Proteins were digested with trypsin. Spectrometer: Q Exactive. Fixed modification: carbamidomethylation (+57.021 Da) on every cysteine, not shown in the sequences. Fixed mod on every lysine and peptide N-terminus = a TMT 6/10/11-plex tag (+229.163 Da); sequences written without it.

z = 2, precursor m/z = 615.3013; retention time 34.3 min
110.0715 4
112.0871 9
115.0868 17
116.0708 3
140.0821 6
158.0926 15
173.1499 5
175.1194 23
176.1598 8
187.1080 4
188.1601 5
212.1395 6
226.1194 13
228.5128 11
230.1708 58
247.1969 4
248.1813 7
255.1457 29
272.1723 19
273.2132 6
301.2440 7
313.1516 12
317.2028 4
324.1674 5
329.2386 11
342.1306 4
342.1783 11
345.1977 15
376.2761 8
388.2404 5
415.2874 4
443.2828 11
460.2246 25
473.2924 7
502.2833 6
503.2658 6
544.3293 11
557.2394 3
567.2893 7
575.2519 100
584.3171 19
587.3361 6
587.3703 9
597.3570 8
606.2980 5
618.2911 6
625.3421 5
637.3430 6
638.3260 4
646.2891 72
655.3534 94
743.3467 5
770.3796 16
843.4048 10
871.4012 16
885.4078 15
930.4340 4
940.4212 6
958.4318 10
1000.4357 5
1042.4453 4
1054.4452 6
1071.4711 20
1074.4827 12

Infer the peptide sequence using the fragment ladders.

Precursor m/z 615.3013 at 2+ works out to 1228.588 Da neutral mass.

With water plus a proton (19.018) as the starting point, the y ladder from the C-terminus reads:
y1 175.1194: +156.1016 = R
y2 272.1723: +97.0529 = P
y? 584.3171: +312.1448 = a gap (residues unknown)
y? 655.3534: +71.0363 = A
y? 770.3796: +115.0262 = D
y? 885.4078: +115.0282 = D
Spacing between the final y ion and MH+: 344.19 = D with the terminal +229.16

From a start of one proton (1.007), the b ions read from the N-terminal end:
b1 345.1977: +344.1904 = D with the terminal +229.16
b2 460.2246: +115.0269 = D
b3 575.2519: +115.0273 = D
b4 646.2891: +71.0372 = A
b5 743.3467: +97.0576 = P
b6 871.4012: +128.0545 = Q
b7 958.4318: +87.0306 = S
Beyond the last b ion, up to the whole peptide (MH+, less water): 253.15 = possibly P + R (order not shown)

The matching sequence is DDDAPQSPR, which has a calculated mass of 1228.589 Da.

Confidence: 0.99
Fragment assignments:
y1+	175.1194
y2+	272.1723
y5+	584.3171
y6+	655.3534
y7+	770.3796
y8+	885.4078
b1+	345.1977
b2+	460.2246
b3+	575.2519
b4+	646.2891
b5+	743.3467
b6+	871.4012
b7+	958.4318
y1-NH3+	158.0926
y2-NH3+	255.1457
y3-NH3+	342.1783
y5-NH3+	567.2893
y6-H2O+	637.3430
y6-NH3+	638.3260
b3-H2O+	557.2394
b7-H2O+	940.4212
a1+	317.2028
a4+	618.2911
a6+	843.4048
a7+	930.4340
p-H2O++	606.2980
int(PQ)	226.1194
int(PQS)	313.1516
imm R-NH3	112.0871
intact tag	230.1708